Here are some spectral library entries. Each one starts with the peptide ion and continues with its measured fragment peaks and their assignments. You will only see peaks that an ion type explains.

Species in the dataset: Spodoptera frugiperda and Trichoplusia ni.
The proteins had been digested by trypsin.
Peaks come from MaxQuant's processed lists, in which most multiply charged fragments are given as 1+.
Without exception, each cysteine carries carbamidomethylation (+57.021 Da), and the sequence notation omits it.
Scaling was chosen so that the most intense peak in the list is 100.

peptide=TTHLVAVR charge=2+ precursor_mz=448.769
- 158.092	2 <y1-NH3>
- 175.105	5 <a2>
- 175.119	11 <y1>
- 203.103	3 <b2>
- 223.156	11 <internal-HL-CO>
- 239.114	3 <internal-TH>
- 251.150	11 <internal-HL>
- 322.151	7 <b3-H2O>
- 340.161	18 <b3>
- 345.226	9 <y3>
- 398.243	6 <y7++>
- 421.256	7 <internal-HLVA>
- 444.293	53 <y4>
- 557.377	76 <y5>
- 694.437	100 <y6>
Est. probability: 0.99

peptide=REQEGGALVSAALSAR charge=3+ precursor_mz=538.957
- 159.076	4 <internal-SA>
- 175.118	4 <y1>
- 187.108	2 <internal-VS>
- 230.113	2 <internal-SAA>
- 246.155	2 <y2>
- 316.160	5 <y3-NH3>
- 333.189	11 <y3>
- 364.669	6 <b7++>
- 412.210	1 <b8-H2O++>
- 446.272	18 <y4>
- 514.263	3 <b10++>
- 517.311	34 <y5>
- 543.250	2 <b4>
- 588.347	29 <y6>
- 675.379	98 <y7>
- 700.336	7 <a7>
- 728.333	80 <b7>
- 774.448	30 <y8>
- 813.422	17 <a8>
- 841.418	100 <b8>
- 887.542	2 <y9>
- 912.485	7 <a9>
- 940.488	16 <b9>
- 1009.511	8 <b10-H2O>
- 1027.521	1 <b10>
Est. probability: 0.99

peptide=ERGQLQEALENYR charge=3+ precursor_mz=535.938
- 175.119	8 <y1>
- 338.181	8 <y2>
- 347.682	6 <y5++>
- 356.692	8 <b6++>
- 435.197	7 <y3-NH3>
- 443.240	5 <a4>
- 452.224	40 <y3>
- 471.232	57 <b4>
- 556.321	39 <a5>
- 563.260	8 <y4-H2O>
- 564.241	5 <y4-NH3>
- 566.306	6 <b5-H2O>
- 581.268	94 <y4>
- 584.316	62 <b5>
- 694.353	100 <y5>
- 712.374	33 <b6>
- 765.390	75 <y6>
- 813.423	9 <a7>
- 824.394	8 <b7-NH3>
- 841.417	48 <b7>
- 876.418	17 <y7-H2O>
- 884.460	5 <a8>
- 894.432	94 <y7>
- 912.455	38 <b8>
- 1004.476	6 <y8-H2O>
- 1005.471	11 <y8-NH3>
- 1022.487	9 <y8>
Est. probability: 0.99

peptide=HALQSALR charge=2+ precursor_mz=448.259
- 158.093	2 <y1-NH3>
- 175.119	10 <y1>
- 181.109	26 <a2>
- 209.104	45 <b2>
- 242.150	1 <internal-LQ>
- 271.177	3 <y2-NH3>
- 288.203	1 <y2>
- 304.177	12 <b3-H2O>
- 322.188	5 <b3>
- 359.241	2 <y3>
- 400.220	2 <internal-ALQS>
- 429.246	2 <y4-NH3>
- 446.272	9 <y4>
- 450.246	2 <b4>
- 519.265	1 <b5-H2O>
- 537.280	1 <b5>
- 556.321	2 <y5-H2O>
- 557.307	4 <y5-NH3>
- 574.331	23 <y5>
- 590.305	2 <b6-H2O>
- 608.316	3 <b6>
- 669.406	1 <y6-H2O>
- 670.393	3 <y6-NH3>
- 687.416	92 <y6>
- 721.403	2 <b7>
- 740.444	1 <y7-H2O>
- 741.430	3 <y7-NH3>
- 758.453	100 <y7>
- 895.512	57 <precursor>
Est. probability: 0.99

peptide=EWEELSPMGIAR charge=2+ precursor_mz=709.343
- 159.092	13 <imm W>
- 175.119	8 <y1>
- 201.123	3 <internal-LS>
- 241.082	3 <internal-EE-H2O>
- 246.157	3 <y2>
- 259.094	18 <internal-EE>
- 288.134	19 <a2>
- 298.119	29 <b2-H2O>
- 316.129	11 <b2>
- 372.178	3 <internal-EEL>
- 427.158	16 <b3-H2O>
- 445.171	4 <b3>
- 556.203	10 <b4-H2O>
- 644.356	79 <y6>
- 731.387	100 <y7>
- 844.471	60 <y8>
- 973.517	31 <y9>
- 1084.552	3 <y10-H2O>
- 1102.557	58 <y10>
Est. probability: 0.99